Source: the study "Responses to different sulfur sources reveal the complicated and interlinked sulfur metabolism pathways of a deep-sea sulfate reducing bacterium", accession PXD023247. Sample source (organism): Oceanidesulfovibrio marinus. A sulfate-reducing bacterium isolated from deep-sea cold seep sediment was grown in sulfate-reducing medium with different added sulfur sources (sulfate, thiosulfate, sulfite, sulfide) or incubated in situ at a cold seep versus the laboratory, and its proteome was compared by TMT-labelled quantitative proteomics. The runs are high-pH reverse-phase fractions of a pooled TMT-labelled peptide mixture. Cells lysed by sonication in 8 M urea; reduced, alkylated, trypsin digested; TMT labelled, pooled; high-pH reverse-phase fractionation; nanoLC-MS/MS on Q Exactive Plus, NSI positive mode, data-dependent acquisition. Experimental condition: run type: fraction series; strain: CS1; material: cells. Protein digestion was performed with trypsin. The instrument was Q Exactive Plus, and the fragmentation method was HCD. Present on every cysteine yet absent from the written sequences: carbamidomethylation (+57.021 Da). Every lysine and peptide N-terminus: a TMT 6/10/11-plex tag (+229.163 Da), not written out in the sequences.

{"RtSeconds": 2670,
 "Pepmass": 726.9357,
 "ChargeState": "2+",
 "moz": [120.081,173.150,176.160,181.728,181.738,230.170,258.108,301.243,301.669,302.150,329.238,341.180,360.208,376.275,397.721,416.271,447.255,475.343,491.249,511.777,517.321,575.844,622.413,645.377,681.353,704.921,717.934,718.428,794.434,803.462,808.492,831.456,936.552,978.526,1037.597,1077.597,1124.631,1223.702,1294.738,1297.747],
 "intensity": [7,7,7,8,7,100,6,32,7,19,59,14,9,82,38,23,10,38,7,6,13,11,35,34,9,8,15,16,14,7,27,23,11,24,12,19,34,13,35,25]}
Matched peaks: 120.081 is Imm-F, 230.170 is cleaved tag, 301.243 is a1, 329.238 is b1, 376.275 is y1, 416.271 is b2, 475.343 is y2, 517.321 is b3, 622.413 is y3, 645.377 is b4, 717.934 is p-H2O^2+, 718.428 is p-NH3^2+, 803.462 is a5, 808.492 is y4, 831.456 is b5, 936.552 is y5, 978.526 is b6, 1037.597 is y6, 1077.597 is b7, 1124.631 is y7
Top hit: VSTQWFVK (prob. 99%)
Mods: only the fixed ones
Molecular formula: C64[13C]8H111N13[15N]2O16
Calculated monoisotopic mass: 1451.8542 Da
Matched intensity: 70%
Protein match: Valine--tRNA ligase (valS, A0ABX6NJ08)
Taxon: Oceanidesulfovibrio marinus
Observed mass: 1451.857 Da
Specificity: one end was not made by the enzyme
Residues whose order the peaks leave open: none